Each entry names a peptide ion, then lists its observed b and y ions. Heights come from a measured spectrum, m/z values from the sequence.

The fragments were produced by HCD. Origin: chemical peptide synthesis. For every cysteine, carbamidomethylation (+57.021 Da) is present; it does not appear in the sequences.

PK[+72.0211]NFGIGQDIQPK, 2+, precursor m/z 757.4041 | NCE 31
```
244.166|1000 y2
412.219|873 b3
298.176|664 b2
1216.632|591 y11
1029.500|403 b9
147.113|369 y1
729.393|304 b6
785.415|293 y7
1102.589|211 y10
955.521|200 y9
728.394|163 y6
485.308|139 y4
372.224|102 y3
616.309|96 b5
559.287|95 b4
1270.643|91 b11
478.264|70 y9^2
571.796|53 b10^2
600.335|22 y5
```

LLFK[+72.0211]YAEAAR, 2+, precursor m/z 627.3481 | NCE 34
```
680.336|1000 y6
1027.521|871 y8
880.452|547 y7
517.273|410 y5
175.119|318 y1
227.175|306 b2
446.236|122 y4
317.193|114 y3
514.264|79 y8^2
440.730|64 y7^2
1140.605|48 y9
```

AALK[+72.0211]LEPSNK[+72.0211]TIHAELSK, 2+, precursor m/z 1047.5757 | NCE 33
```
1396.743|1000 y12
456.282|334 b4
684.367|328 y6
1525.786|231 y13
1638.870|226 y14
256.166|193 b3
698.875|111 y12^2
797.452|92 y7
569.366|87 b5
547.309|80 y5
476.271|75 y4
1098.615|68 y9
234.145|67 y2
1212.658|67 y10
147.113|65 y1
698.408|57 b6
347.229|41 y3
1838.986|32 y15
```

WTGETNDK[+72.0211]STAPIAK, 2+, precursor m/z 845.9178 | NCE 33
```
428.287|1000 y4
218.150|385 y2
687.404|291 y7
147.113|278 y1
499.324|206 y5
288.134|180 b2
887.520|165 y8
600.372|145 y6
1002.547|113 y9
1116.589|95 y10
1217.637|90 y11
1403.701|77 y13
331.234|58 y3
474.198|48 b4
```

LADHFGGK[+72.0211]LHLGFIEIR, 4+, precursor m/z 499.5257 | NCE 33
```
734.420|1000 y6
847.504|668 y7
288.203|646 y2
779.941|542 y13^2
706.406|428 y12^2
984.562|322 y8
565.982|305 y14^3
175.119|254 y1
417.246|240 y3
628.004|235 y16^3
492.785|200 y8^2
898.442|199 b8
659.849|137 b12^2
530.330|131 y4
677.398|123 y5
574.796|116 b10^2
1097.647|108 y9
604.325|88 y15^3
677.896|84 y11^2
185.128|68 b2
1011.526|64 b9
437.214|47 b4
549.327|46 y9^2
733.383|44 b13^2
631.338|23 b11^2
649.385|21 y10^2
383.533|19 b10^3
```

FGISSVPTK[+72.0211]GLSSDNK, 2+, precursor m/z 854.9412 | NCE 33
```
1118.569|1000 y10
720.352|156 y7
550.247|151 y5
1391.701|104 y13
920.468|90 y8
1217.637|76 y11
205.097|71 b2
559.788|70 y10^2
463.215|69 y4
1021.516|66 y9
1304.669|57 y12
318.181|56 b3
261.156|54 y2
147.113|51 y1
405.213|42 b4
663.331|41 y6
492.245|16 b5
591.314|14 b6
495.269|12 b9^2
```

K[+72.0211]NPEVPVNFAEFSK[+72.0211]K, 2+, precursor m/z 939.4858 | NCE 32
```
1238.642|1000 y10
315.166|752 b2
1563.805|311 y13
541.262|217 b4
782.406|201 y13^2
1337.710|195 y11
781.409|137 y6
640.330|136 b5
581.329|121 y4
434.261|111 y3
619.824|109 y10^2
710.372|96 y5
412.219|95 b3
1042.520|83 y8
1466.753|81 y12
1141.589|72 y9
147.113|66 y1
347.229|62 y2
928.477|59 y7
669.359|55 y11^2
1168.600|28 b10
766.375|25 b13^2
737.383|20 b6
722.859|8 b12^2
475.751|8 b8^2
549.285|7 b9^2
1097.563|6 b9
1677.848|3 y14
866.433|2 b14^2
```

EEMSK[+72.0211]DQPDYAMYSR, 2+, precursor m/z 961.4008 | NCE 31
```
1002.435|1000 y8
259.092|403 b2
1245.521|393 y10
790.355|382 y6
175.119|242 y1
425.214|233 y3
1130.494|228 y9
556.255|180 y4
262.151|170 y2
627.292|139 y5
1445.637|136 y11
1532.669|136 y12
390.133|59 b3
905.382|51 y7
792.308|29 b6
920.367|28 b7
896.879|18 y14^2
648.258|17 b10^2
1663.709|12 y13
1747.683|11 b14
1366.547|7 b11
477.165|3 b4
```

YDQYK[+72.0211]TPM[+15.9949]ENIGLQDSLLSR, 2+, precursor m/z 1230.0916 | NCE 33
```
988.542|1000 y9
1588.800|994 y14
407.156|915 b3
575.351|847 y5
1215.669|321 y11
818.437|315 y7
1101.626|297 y10
1689.848|287 y15
690.378|275 y6
570.219|250 b4
1344.712|246 y12
262.151|221 y2
375.235|188 y3
279.098|182 b2
175.119|157 y1
931.521|147 y8
794.904|112 y14^2
871.383|103 b6
488.319|93 y4
770.336|59 b5
1889.964|40 y16
845.427|30 y15^2
```

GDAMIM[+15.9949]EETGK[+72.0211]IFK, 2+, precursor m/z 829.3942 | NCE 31
```
244.093|1000 b3
294.181|303 y2
147.113|264 y1
375.133|225 b4
1170.571|200 y9
765.451|131 y6
1023.536|128 y8
488.217|112 b5
407.265|103 y3
664.403|90 y5
894.493|73 y7
173.056|44 b2
585.789|43 y9^2
764.295|23 b7
607.381|19 y4
1364.607|16 b12
635.253|12 b6
756.341|8 b13^2
```

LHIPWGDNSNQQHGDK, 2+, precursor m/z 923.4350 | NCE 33
```
251.150|1000 b2
364.234|542 b3
1482.636|474 y13
1199.504|96 y11
147.113|93 y1
741.821|83 y13^2
1027.455|70 y9
456.220|68 y4
1385.583|42 y12
1595.720|31 y14
693.295|28 y12^2
1142.482|24 y10
319.161|22 y3
798.363|21 y14^2
```

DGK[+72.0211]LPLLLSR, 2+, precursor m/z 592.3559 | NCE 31
```
698.456|1000 y6
373.172|769 b3
175.119|252 y1
811.540|250 y7
486.256|93 b4
349.732|57 y6^2
262.151|42 y2
601.403|38 y5
488.319|35 y4
375.235|33 y3
173.056|19 b2
922.561|10 b8
406.274|10 y7^2
505.300|9 b9^2
1009.593|8 b9
696.393|4 b6
809.477|3 b7
1068.678|3 y9
506.332|2 y8^2
```